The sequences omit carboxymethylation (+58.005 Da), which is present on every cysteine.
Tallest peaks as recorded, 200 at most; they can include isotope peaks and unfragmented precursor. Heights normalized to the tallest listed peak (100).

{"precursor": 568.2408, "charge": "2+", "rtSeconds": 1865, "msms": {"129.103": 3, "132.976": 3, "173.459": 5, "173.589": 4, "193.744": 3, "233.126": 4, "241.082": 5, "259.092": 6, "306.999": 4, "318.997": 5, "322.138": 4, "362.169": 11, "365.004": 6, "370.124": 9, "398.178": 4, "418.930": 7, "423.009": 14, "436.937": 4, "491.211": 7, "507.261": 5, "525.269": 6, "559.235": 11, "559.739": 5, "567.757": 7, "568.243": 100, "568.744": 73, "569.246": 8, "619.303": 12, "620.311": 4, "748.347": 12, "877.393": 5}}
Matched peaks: no ion series assigned
Candidate: no reliable match

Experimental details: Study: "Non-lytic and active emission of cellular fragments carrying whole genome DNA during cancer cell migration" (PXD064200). organism=Mus musculus. Proteins were digested with trypsin. MS instrument: Orbitrap Fusion.